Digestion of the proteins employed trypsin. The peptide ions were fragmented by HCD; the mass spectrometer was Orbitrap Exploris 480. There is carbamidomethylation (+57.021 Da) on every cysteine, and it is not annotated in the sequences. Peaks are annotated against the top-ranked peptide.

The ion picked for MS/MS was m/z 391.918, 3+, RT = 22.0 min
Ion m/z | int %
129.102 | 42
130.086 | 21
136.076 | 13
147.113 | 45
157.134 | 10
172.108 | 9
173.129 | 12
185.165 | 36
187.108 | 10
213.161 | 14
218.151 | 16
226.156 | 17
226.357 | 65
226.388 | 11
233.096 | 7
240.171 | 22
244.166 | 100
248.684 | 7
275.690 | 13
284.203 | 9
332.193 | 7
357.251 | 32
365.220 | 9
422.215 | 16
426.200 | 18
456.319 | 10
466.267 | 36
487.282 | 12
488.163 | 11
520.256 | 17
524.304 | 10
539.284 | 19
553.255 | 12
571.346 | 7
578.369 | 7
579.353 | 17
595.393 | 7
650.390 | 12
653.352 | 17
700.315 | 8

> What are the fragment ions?
147.113 (y1 +K), 218.151 (y2 +A), 365.220 (y3 +F), 466.267 (y4 +T), 579.353 (y5 +I), 650.390 (y6 +A), 129.102 (b2(2+) +KK), 595.393 (b6), 130.086 (y1-NH3), 240.171 (b2-NH3), 578.369 (b6-NH3)

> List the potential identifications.
KKPGLAITFAK
Probability correct: 99%

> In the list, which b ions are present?
b2 and b6.

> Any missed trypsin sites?
The chain stayed uncut after K1, which makes 1.

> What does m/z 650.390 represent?
Identity of m/z 650.390: y6 - the last 6 residues (AITFAK), charge 1+.